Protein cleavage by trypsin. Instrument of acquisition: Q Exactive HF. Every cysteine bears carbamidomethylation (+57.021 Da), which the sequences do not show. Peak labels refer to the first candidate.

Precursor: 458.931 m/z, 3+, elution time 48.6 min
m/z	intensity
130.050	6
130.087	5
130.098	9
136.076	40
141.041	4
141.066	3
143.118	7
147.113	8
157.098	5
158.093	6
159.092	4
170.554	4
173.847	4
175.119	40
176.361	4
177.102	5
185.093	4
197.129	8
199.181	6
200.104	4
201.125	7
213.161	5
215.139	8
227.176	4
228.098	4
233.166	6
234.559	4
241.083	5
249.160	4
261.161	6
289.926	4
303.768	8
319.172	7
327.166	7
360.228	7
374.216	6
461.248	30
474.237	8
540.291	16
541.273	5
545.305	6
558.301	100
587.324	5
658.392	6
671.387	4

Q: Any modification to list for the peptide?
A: None to report.

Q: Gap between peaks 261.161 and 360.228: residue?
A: gap=99.067; residue=valine (V); residue mass=99.068

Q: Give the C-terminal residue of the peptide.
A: The residue is arginine (R).

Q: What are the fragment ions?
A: 175.12 [y1 +R]; 374.22 [y3 +AQ]; 461.25 [y4 +S]; 558.30 [y5 +P]; 671.39 [y6 +L]; 261.16 [b2 +IF]; 360.23 [b3 +V]; 158.09 [y1-NH3]; 540.29 [y5-H2O]; 541.27 [y5-NH3]; 587.32 [b6-H2O]; 233.17 [a2]; 157.10 [internal PS-CO]; 185.09 [internal PS]; 200.10 [internal AQ]; 201.13 [internal TV]; 213.16 [internal VL]

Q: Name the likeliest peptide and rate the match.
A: IFVSGTVLPSAQR
Estimated probability: 99%
Alternatives: nothing close